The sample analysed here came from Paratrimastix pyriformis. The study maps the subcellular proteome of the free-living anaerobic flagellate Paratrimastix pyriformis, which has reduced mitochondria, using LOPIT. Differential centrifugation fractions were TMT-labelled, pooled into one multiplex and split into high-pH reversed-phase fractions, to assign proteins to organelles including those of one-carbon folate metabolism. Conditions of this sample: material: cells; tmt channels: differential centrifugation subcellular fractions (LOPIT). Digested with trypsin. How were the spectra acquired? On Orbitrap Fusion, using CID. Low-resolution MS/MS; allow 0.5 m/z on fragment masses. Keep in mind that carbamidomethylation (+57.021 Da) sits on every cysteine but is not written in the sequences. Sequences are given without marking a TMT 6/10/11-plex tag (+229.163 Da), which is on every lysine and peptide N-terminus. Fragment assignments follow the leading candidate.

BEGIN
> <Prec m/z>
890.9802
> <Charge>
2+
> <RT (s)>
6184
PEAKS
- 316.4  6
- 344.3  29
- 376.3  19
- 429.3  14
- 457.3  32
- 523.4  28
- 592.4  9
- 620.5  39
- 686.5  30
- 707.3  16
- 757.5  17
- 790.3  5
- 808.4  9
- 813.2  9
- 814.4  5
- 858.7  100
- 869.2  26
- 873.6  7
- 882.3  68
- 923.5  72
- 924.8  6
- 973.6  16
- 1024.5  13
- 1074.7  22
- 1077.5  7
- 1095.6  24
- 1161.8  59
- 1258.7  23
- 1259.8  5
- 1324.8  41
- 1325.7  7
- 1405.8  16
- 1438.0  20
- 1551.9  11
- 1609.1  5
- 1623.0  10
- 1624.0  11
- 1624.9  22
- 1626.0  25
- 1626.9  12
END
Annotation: 316.4 -> a1 | 344.3 -> b1 | 376.3 -> y1 | 429.3 -> a2 | 457.3 -> b2 | 523.4 -> y2 | 592.4 -> a3 | 620.5 -> b3 | 686.5 -> y3 | 707.3 -> b4 | 757.5 -> y4 | 808.4 -> b5 | 858.7 -> y5 | 882.3 -> precursor-H2O^2 | 923.5 -> b6 | 973.6 -> y6 | 1024.5 -> b7 | 1074.7 -> y7 | 1077.5 -> b8-H2O | 1095.6 -> b8 | 1161.8 -> y8 | 1258.7 -> b9 | 1259.8 -> b9 isotope | 1324.8 -> y9 | 1325.7 -> y9 isotope | 1405.8 -> b10 | 1438.0 -> y10
Peptide: NLYSTDTAYFK
Probability: 99%
Modifications: only the fixed ones; Precursor error: +0.5 ppm; Matched intensity: 83%; Bond coverage: 10 of 10; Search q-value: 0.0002; Neutral mass: 1779.946 Da